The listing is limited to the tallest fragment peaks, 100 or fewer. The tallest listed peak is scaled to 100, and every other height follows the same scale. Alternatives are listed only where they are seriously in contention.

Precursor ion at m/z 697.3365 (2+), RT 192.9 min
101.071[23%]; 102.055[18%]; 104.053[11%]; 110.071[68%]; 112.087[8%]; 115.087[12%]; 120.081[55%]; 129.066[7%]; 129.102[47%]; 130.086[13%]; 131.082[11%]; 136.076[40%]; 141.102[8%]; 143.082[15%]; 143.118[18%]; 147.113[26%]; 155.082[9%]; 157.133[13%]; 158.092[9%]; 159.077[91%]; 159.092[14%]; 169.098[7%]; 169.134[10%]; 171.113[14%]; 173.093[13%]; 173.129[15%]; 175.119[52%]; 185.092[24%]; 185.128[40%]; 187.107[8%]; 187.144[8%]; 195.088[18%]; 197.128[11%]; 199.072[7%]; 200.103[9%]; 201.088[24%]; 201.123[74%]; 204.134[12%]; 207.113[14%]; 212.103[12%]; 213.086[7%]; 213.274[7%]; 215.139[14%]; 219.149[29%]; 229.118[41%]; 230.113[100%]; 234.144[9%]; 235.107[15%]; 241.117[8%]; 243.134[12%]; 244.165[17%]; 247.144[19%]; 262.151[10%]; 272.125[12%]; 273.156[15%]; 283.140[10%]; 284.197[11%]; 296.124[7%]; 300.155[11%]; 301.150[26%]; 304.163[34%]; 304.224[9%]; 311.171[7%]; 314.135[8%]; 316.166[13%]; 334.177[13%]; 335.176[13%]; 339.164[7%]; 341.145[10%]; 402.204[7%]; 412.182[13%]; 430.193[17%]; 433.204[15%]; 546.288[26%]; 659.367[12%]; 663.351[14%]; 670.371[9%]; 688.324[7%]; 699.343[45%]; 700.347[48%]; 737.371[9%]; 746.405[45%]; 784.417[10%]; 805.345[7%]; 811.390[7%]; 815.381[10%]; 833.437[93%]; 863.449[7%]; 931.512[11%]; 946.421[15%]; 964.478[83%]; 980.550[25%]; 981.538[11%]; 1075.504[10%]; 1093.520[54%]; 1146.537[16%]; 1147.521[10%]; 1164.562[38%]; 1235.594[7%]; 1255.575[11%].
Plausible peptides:
1. TGAAEMSSILEER	0.99
Modifications: none | Backbone bonds with an ion: 11 of 12 | Neutral mass: 1392.658 Da | Residues whose order the peaks leave open: T1-G2
Assigned peaks: b(3) = 230.11 | y(7) = 833.44 | b(2) = 159.08 | y(8) = 964.48 | y(9) = 1093.52 | y(1) = 175.12 | y(6) = 746.41 | y(10) = 1164.56 | y(2) = 304.16 | y(4) = 546.29 | b(4) = 301.15 | immonium E = 102.06 | b(5) = 430.19 | y(10)-H2O = 1146.54 | y(3) = 433.20 | a(4) = 273.16 | b(5)-H2O = 412.18 | int(AAE) = 272.13 | y(5) = 659.37 | b(3)-H2O = 212.10 | a(2) = 131.08 | immonium M = 104.05 | b(4)-H2O = 283.14 | y(9)-H2O = 1075.50 | y(10)-NH3 = 1147.52 | y(1)-NH3 = 158.09 | int(GAA) = 200.10 | immonium R-NH3 = 112.09 | y(11) = 1235.59 | p-H2O^2 = 688.32

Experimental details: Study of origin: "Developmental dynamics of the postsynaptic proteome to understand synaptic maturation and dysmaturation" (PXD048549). Organisms in this study: Callithrix jacchus and Mus musculus. Recorded for this sample: health: normal; time: adult; extract: postsynaptic density fraction. Cleaved with trypsin. The spectra come from Q Exactive HF-X, and fragmentation was by HCD.